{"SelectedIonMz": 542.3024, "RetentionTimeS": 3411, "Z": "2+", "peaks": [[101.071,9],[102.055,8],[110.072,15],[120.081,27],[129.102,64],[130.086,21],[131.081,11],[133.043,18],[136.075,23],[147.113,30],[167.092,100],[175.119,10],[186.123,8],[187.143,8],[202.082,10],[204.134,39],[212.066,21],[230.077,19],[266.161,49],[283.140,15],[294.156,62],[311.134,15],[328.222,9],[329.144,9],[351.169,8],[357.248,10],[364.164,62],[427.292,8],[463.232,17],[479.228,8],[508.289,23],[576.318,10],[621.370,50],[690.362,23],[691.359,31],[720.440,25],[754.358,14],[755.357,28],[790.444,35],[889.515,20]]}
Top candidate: H[Carbamidomethyl]VTLLVC[Carbamidomethyl]GK (medium); else [Carbamidomethyl]-HVTLLVC[Carbamidomethyl]GK (very low)
The site of the modification is ambiguous.
Protein match: Na(+)/H(+) exchange regulatory cofactor NHE-RF3 (Pdzk1, Q9JIL4)
Position in protein: 449-457
Explained peaks for the leading candidate:
- 147.113: y1
- 204.134: y2
- 364.164: y3
- 463.232: y4
- 576.318: y5
- 790.444: y7
- 889.515: y8
- 294.156: b2
- 508.289: b4
- 621.370: b5
- 720.440: b6
- 129.102: y1-H2O
- 130.086: y1-NH3
- 186.123: y2-H2O
- 167.092: a1
- 266.161: a2
- 328.222: internal TLL
- 427.292: internal VTLL
- 110.072: imm(H)
- 133.043: imm(C(cam))

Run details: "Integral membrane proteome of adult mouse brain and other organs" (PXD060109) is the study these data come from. The sample under study is from Mus musculus. Sample details: genotype: wild type; material: kidney; extract: integral membrane fraction (carbonate-extracted); time: adult. Proteins were digested with trypsin.